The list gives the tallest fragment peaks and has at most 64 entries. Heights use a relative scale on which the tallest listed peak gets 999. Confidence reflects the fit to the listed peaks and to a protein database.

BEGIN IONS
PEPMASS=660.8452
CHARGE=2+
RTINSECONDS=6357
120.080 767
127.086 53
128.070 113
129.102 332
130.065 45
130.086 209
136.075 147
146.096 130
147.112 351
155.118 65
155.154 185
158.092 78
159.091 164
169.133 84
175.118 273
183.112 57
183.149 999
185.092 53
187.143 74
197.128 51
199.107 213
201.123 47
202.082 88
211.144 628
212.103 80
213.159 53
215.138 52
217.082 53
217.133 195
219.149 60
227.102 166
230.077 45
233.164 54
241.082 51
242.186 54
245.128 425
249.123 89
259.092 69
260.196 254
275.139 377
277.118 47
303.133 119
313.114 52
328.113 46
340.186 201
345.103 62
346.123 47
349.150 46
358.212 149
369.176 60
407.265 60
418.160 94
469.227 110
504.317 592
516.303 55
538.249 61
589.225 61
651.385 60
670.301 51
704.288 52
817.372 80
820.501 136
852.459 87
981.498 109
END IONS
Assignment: (+26.02)-IAEESNFPFIK (high)
Modified residues: an acetaldehyde adduct on the N-terminus
Calculated monoisotopic mass: 1319.6762 Da
Intensity explained: 64%
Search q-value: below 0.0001
Observed mass: 1319.676 Da
Labelled peaks: 120.080 [Imm-F], 129.102 [y1-18], 130.086 [y1-17], 147.112 [y1], 183.149 [a2], 202.082 [int(SN)], 211.144 [b2], 217.082 [int(ES)], 217.133 [int(FP-28)], 241.082 [int(EE-18)], 242.186 [y2-18], 245.128 [int(FP)], 259.092 [int(EE)], 260.196 [y2], 328.113 [int(EES-18)], 340.186 [b3], 346.123 [int(EES)], 349.150 [int(SNF)], 358.212 [int(PFI)], 407.265 [y3], 469.227 [b4], 504.317 [y4], 538.249 [b5-18], 651.385 [y5], 670.301 [b6], 817.372 [b7], 852.459 [y7], 981.498 [y8]

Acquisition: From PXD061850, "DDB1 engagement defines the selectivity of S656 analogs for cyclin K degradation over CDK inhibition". The origin of the sample is Homo sapiens. The sample: strain: OCI-AML5; material: cells. The proteins were cleaved with trypsin. The mass spectrometer used was Q Exactive HF, with HCD as the fragmentation method.